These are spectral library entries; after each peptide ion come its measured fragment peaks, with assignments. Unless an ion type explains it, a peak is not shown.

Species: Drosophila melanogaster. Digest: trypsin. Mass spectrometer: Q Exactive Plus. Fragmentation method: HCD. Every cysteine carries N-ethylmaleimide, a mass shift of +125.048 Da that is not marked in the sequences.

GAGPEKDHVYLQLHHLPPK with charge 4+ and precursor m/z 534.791
147.112: 9 y1
226.155: 5 y2-H2O
244.166: 15 y2
296.184: 9 y5^2
323.208: 6 y3-H2O
341.219: 43 y3
396.686: 11 b8^2
446.221: 6 b9^2
454.303: 5 y4
488.520: 7 y16^4
488.770: 9 y16^4 iso1
502.775: 17 y17^4
503.026: 24 y17^4 iso1
518.298: 100 int YLQL
520.534: 6 y18^4
520.787: 6 y18^4 iso1
530.288: 6 precursor-H2O^4
530.538: 7 precursor-NH3^4
541.827: 7 y9^2
561.619: 16 b15^3
584.294: 5 b11^2
591.362: 5 y5
599.313: 14 b16^3
623.360: 17 y10^2
648.321: 6 b12^2
651.024: 9 y16^3
670.031: 22 y17^3
672.895: 4 y11^2
728.422: 4 y6
773.395: 9 b14^2
792.360: 9 b8
841.926: 6 b15^2
898.467: 5 b16^2
Estimated confidence: 0.99

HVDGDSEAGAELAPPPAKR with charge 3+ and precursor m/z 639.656
175.121: 4 y1
185.130: 3 int LA
200.142: 2 int AK
201.089: 4 int EA
209.142: 4 a2
215.141: 2 int EL-CO
237.137: 5 b2
243.134: 2 int EL
258.109: 4 int EAG
284.682: 5 y5^2
333.209: 33 y6^2
368.727: 5 y7^2
406.165: 4 b8^2
425.269: 2 y8^2
434.676: 14 b9^2
470.194: 18 b10^2
471.304: 5 y4
491.298: 2 int PPPAK
524.210: 2 b5
525.710: 2 b11-H2O^2
534.716: 16 b11^2
553.823: 2 y11^2
568.357: 12 y5
591.257: 5 b12^2
611.242: 2 b6
626.776: 2 b13^2
665.410: 100 y6
736.447: 22 y7
740.285: 8 b7
811.323: 8 b8
840.914: 5 y17^2
849.531: 9 y8
868.344: 13 b9
890.447: 2 y18^2
939.379: 12 b10
978.573: 3 y9
1068.423: 38 b11
1181.509: 6 b12
1252.545: 9 b13
Estimated confidence: 0.99

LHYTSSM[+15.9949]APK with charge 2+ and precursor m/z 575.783
84.082: 12 K-NH3 immonium
86.097: 12 L/I immonium
110.072: 19 H immonium
129.103: 15 y1-H2O
130.087: 3 y1-NH3
136.076: 5 Y immonium
147.113: 5 y1
223.156: 20 a2
226.155: 5 y2-H2O
244.166: 20 y2
251.151: 100 b2
273.135: 3 int HY-CO
301.130: 5 int HY
315.203: 4 y3
414.214: 20 b3
487.241: 11 y9-CH4SO^2
510.234: 6 y9-H2O^2
519.240: 43 y9^2
543.782: 10 precursor-CH4SO^2
566.777: 12 precursor-H2O^2
636.304: 6 y6
673.353: 7 y7-CH4SO
720.329: 5 y7-NH3
737.350: 23 y7
836.416: 26 y8-CH4SO
882.400: 3 y8-H2O
900.414: 61 y8
Estimated confidence: 0.99

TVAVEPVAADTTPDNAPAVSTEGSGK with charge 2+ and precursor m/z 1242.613
171.113: 7 int VA
173.128: 6 a2
201.124: 11 b2
204.134: 4 y2
268.165: 5 int PVA
272.161: 32 b3
300.156: 9 int AVE
339.203: 4 int PVAA
343.235: 9 a4
348.188: 13 y4
353.219: 3 b4-H2O
371.229: 20 b4
454.230: 14 int PVAAD
472.278: 6 a5
477.231: 8 y5
482.261: 19 b5-H2O
500.272: 26 b5
555.277: 4 int PVAADT
578.278: 11 y6
597.326: 4 b6
665.311: 46 y7
678.384: 5 b7-H2O
696.393: 9 b7
749.421: 9 b8-H2O
764.380: 8 y8
767.429: 11 b8
820.463: 7 b9-H2O
838.469: 8 b9
932.469: 54 y10
953.491: 6 b10
983.976: 4 y21-H2O^2
984.467: 6 y21-NH3^2
992.977: 45 y21^2
1003.507: 13 y11
1054.550: 4 b11
1057.497: 9 y22^2
1117.549: 13 y12
1137.581: 11 b12-H2O
1155.591: 9 b12
1329.629: 100 y14
1430.678: 19 y15
1531.726: 21 y16
1552.752: 10 b16
1646.751: 32 y17
1717.788: 31 y18
1788.826: 29 y19
1819.915: 4 b19
1887.898: 3 y20
1966.945: 4 y21-H2O
1984.948: 55 y21
2113.990: 9 y22
Estimated confidence: 0.99

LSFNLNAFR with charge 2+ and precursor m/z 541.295
86.097: 100 L/I immonium
87.056: 4 N immonium
120.081: 34 F immonium
173.129: 14 a2
175.119: 6 y1
183.113: 3 b2-H2O
201.124: 27 b2
207.113: 5 int SF-CO
228.135: 2 int NL
235.108: 2 int SF
262.119: 6 int FN
322.187: 4 y2
330.182: 3 b3-H2O
393.225: 5 y3
441.235: 3 y7^2
507.268: 14 y4
620.352: 12 y5
734.396: 16 y6
881.463: 15 y7
968.495: 11 y8
Estimated confidence: 0.99